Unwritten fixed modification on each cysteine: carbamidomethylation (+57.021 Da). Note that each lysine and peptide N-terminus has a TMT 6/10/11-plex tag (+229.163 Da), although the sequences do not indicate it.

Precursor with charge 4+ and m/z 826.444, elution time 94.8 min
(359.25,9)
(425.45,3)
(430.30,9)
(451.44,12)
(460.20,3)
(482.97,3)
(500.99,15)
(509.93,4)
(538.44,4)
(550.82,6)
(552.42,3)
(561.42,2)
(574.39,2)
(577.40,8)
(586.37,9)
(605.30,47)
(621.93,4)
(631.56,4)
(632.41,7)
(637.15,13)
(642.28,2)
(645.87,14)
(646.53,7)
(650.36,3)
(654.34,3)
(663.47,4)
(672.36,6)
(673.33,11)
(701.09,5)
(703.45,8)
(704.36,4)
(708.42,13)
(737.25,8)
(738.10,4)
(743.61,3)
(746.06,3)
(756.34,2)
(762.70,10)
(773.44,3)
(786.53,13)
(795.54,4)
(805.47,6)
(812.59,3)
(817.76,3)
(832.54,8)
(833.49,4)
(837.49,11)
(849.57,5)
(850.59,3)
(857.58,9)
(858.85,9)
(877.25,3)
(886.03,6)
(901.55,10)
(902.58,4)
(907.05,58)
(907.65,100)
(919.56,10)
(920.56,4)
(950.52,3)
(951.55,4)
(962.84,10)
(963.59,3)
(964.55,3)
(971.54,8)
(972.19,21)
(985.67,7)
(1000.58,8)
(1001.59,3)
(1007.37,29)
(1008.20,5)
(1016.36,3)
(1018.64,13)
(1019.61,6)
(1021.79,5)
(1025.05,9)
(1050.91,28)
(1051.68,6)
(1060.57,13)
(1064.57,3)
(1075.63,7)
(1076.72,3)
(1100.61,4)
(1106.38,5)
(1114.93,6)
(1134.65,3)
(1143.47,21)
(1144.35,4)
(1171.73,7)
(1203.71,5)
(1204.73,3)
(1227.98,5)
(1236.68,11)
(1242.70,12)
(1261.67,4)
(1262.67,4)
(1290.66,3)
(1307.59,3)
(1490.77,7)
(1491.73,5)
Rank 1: PSFAAESVGQSAEPPKPSVEPALQQHR (0.99)
Modifications: only the fixed ones; Monoisotopic mass: 3301.7461 Da; Explained intensity: 43%; Bonds covered: 13 of 26; Protein match: BCL-6 corepressor (BCOR, Q6W2J9); Protein positions: 824-850; Protein's organism: Homo sapiens; Precursor neutral mass: 3301.747 Da
Ions assigned:
| m/z | ion |
|---|---|
| 1261.67 | y11 |
| 858.85 | y13 2+ |
| 907.05 | y14 2+ |
| 605.30 | y14 3+ |
| 971.54 | y15 2+ |
| 1007.37 | y16 2+ |
| 1050.91 | y17 2+ |
| 1143.47 | y19 2+ |
| 762.70 | y19 3+ |
| 561.42 | b3 |
| 632.41 | b4 |
| 703.45 | b5 |
| 832.54 | b6 |
| 919.56 | b7 |
| 1018.64 | b8 |
| 1075.63 | b9 |
| 1203.71 | b10 |
| 1290.66 | b11 |
| 645.87 | b11 2+ |
| 1490.77 | b13 |
| 1060.57 | y9-NH3 |
| 901.55 | b7-H2O |
| 1000.58 | b8-H2O |
| 704.36 | b5 isotope |
| 833.49 | b6 isotope |
| 902.58 | b7-H2O isotope |
| 920.56 | b7 isotope |
| 1001.59 | b8-H2O isotope |
| 1019.61 | b8 isotope |
| 1076.72 | b9 isotope |
| 1204.73 | b10 isotope |
| 1262.67 | y11 isotope |
| 1491.73 | b13 isotope |

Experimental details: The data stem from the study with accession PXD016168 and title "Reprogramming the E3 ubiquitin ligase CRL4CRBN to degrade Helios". Source organism: Homo sapiens. Experimental condition: run type: fraction series; strain: Jurkat; material: cells; health: T-cell acute lymphoblastic leukemia cell line; time: 4 hours; tmt channels: vehicle (DMSO) x3, ALV1 1 µM, ALV2 1 µM; fraction: 22. Enzyme: trypsin. Setup: Orbitrap Fusion Lumos, CID. Low-resolution MS/MS; allow 0.5 m/z on fragment masses.